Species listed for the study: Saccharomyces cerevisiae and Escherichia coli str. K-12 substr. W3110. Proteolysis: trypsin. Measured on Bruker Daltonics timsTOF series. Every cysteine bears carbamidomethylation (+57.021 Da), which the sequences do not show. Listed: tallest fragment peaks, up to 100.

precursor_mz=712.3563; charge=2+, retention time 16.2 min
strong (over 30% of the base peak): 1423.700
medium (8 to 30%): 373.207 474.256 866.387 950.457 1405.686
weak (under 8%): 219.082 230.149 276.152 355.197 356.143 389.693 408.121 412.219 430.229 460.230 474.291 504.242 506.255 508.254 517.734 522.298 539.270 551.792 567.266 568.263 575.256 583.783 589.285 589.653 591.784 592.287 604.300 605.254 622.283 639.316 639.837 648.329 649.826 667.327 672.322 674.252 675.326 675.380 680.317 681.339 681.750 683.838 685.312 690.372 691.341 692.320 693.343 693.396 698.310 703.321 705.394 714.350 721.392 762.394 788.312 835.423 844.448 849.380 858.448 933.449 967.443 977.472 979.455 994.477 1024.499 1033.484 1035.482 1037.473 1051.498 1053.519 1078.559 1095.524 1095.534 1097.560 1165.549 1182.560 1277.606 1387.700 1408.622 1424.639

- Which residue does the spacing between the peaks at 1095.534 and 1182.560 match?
  For a gap of 87.026, the match is serine (S), with residue mass 87.032.

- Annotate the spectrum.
  276.152 is y2, 373.207 is y3, 474.256 is y4, 589.285 is y5, 703.321 is y6, 866.387 is y7, 994.477 is y8, 1095.534 is y9, 1182.560 is y10, 591.784 is y10^2, 648.329 is y11^2, 683.838 is y12^2, 430.229 is b5, 721.392 is b7, 835.423 is b8, 950.457 is b9, 1051.498 is b10, 1277.606 is b12, 639.316 is b12^2, 355.197 is y3-H2O, 685.312 is y6-H2O, 977.472 is y8-NH3, 539.270 is y9-H2O^2, 1165.549 is y10-NH3, 675.326 is y12-NH3^2, 412.219 is b5-H2O, 933.449 is b9-NH3, 1033.484 is b10-H2O, 517.734 is b10-NH3^2, 693.396 is a7, 1423.700 is prec, 592.287 is y10^2 M+1

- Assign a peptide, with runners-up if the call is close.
  GALSTKYNDTPEK
ID confidence: 99%

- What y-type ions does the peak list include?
  y2, y3, y4, y5, y6, y7, y8, y9, y10, y11 and y12.

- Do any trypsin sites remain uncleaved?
  1 (after K6).

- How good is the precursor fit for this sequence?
  The error is -0.7 ppm, given a calculated m/z of 712.3568.